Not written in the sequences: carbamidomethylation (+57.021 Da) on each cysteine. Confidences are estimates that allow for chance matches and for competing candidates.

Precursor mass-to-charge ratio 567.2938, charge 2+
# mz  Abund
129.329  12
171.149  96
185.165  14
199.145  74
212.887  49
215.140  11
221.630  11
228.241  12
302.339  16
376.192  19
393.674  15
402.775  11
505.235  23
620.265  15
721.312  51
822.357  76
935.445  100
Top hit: VVITTDESNR (prob. 99%)
Theoretical neutral mass: 1132.5724 Da | Error: +0.6 ppm | Matched intensity: 77% | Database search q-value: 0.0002 | Measured neutral mass: 1132.573 Da | Order not shown by the fragments: S8-R10
Ions assigned:
| m/z | ion |
|---|---|
| 171.149 | a2 |
| 199.145 | b2 |
| 215.140 | int. IT |
| 376.192 | y3 |
| 505.235 | y4 |
| 620.265 | y5 |
| 721.312 | y6 |
| 822.357 | y7 |
| 935.445 | y8 |

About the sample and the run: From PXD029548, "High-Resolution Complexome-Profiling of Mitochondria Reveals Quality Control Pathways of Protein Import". Species of origin: Saccharomyces cerevisiae. The sample: material: isolated mitochondria; extract: digitonin-solubilised protein complexes, blue native gel slice; fraction: gel slice 113. The protease here was trypsin. Acquired on Orbitrap Exploris 480.